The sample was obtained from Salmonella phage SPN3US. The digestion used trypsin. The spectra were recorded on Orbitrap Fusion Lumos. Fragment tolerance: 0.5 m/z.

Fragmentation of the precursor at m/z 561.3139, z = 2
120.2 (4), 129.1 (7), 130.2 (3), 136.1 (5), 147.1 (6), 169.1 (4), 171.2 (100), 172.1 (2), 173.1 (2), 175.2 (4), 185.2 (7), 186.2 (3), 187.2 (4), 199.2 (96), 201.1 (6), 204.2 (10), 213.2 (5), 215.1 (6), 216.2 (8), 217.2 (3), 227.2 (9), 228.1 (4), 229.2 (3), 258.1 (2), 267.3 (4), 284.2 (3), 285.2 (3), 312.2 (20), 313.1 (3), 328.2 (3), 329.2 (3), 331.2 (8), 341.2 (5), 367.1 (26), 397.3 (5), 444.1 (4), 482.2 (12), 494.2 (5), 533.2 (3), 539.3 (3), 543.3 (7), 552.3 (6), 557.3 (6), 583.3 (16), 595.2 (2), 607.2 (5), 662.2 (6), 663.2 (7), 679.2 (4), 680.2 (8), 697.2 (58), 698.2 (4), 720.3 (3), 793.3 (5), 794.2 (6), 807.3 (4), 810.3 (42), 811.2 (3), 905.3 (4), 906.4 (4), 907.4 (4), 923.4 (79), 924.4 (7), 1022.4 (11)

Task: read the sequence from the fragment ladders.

The precursor appears at m/z 561.3139 with charge 2+; its neutral mass is 1120.613 Da.

y fragments, read from the C-terminus, starting with one water and one proton (19.018):
y1 147.1: +128.1 = K/Q
y2 204.2: +57.1 = G
y3 367.1: +162.9 = Y
y4 482.2: +115.1 = D
y5 583.3: +101.1 = T
y6 697.2: +113.9 = N
y7 810.3: +113.1 = L/I
y8 923.4: +113.1 = L/I
y9 1022.4: +99.0 = V
Step from the final y ion to the whole peptide (MH+): 99.2 = V

From the N-terminus, the b series, with one proton (1.007) as its origin:
b2 199.2: +198.2 = a gap that may be P + T, or V + V (this step gives no order)
b3 312.2: +113.0 = L/I
b5 539.3: +227.1 = a gap that may be A + R, or K/Q + V, or L/I + N (this step gives no order)

Match = VVLINTDYGK, mass (calc.) = 1120.613 Da. Caveat: nothing in these steps tells L from I or K from Q.

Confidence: almost certain
What each peak is: [(129.1, "y(1)-H2O"), (136.1, "imm. Y"), (147.1, "y(1)"), (171.2, "a(2)"), (199.2, "b(2)"), (204.2, "y(2)"), (284.2, "a(3)"), (312.2, "b(3)"), (367.1, "y(3)"), (397.3, "a(4)"), (482.2, "y(4)"), (539.3, "b(5)"), (583.3, "y(5)"), (679.2, "y(6)-H2O"), (680.2, "y(6)-NH3"), (697.2, "y(6)"), (698.2, "y(6) iso1"), (810.3, "y(7)"), (811.2, "y(7) iso1"), (905.3, "y(8)-H2O"), (923.4, "y(8)"), (924.4, "y(8) iso1"), (1022.4, "y(9)")]